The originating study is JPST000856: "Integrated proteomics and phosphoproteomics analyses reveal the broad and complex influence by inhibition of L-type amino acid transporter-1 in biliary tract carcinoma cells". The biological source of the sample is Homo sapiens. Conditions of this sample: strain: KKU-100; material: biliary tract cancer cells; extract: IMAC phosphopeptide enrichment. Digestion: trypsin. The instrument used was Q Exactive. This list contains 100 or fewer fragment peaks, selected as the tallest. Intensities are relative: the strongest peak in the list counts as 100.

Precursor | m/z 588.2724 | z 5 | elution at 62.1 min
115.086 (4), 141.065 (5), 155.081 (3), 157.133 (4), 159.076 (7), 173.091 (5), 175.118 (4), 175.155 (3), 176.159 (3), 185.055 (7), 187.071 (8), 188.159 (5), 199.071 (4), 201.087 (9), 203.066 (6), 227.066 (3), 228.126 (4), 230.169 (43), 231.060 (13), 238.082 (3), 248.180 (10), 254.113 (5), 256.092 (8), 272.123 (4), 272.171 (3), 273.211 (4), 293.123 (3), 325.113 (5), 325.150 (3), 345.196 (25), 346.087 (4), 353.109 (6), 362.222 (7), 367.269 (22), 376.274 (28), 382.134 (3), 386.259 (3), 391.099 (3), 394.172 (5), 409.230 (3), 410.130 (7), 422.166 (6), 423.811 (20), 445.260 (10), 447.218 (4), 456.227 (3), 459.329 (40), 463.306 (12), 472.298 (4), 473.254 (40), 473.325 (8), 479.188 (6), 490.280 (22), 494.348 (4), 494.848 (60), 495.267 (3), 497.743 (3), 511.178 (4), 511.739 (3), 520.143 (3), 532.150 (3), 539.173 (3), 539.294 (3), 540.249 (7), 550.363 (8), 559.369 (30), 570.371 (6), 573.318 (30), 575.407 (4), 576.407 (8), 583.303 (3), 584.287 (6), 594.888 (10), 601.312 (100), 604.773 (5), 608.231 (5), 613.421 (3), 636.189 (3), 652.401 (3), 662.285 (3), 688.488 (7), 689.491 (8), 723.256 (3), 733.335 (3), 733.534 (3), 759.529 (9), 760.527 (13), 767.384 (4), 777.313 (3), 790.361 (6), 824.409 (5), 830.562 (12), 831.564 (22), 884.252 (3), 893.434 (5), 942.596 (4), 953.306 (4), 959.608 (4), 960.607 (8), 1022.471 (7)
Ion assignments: [(159.076, "int(EG-CO)"), (173.091, "int(AE-CO)"), (187.071, "int(EG)"), (201.087, "int(AE)"), (203.066, "int(DD-CO)"), (230.169, "cleaved tag"), (231.060, "int(DD)"), (254.113, "int(AEA-H2O)"), (272.123, "int(AEA)"), (345.196, "b1"), (346.087, "int(DDD)"), (367.269, "y2++"), (376.274, "y1"), (423.811, "y3++"), (445.260, "a2"), (456.227, "b2-NH3"), (459.329, "y4++"), (473.254, "b2"), (494.848, "y5++"), (550.363, "y6-H2O++"), (559.369, "y6++"), (573.318, "a3"), (583.303, "b3-H2O"), (584.287, "b3-NH3"), (594.888, "y7++"), (601.312, "b3"), (613.421, "int(AALK[+229.1629])"), (652.401, "y8++"), (733.534, "y2"), (767.384, "b5-H3PO4"), (824.409, "b6-H3PO4")]
Match: [+229.1629]-DQQPS[+79.9663]GS[+79.9663]EGEDDDAEAALK[+229.1629]K[+229.1629]
Conf.: 0.99
Theoretical neutral mass: 2936.3298 Da; Matched intensity: 60%; Bonds covered: 11 of 19; Protein match: THUMP domain-containing protein 1 (THUMPD1, Q9NXG2); Observed mass: 2936.326 Da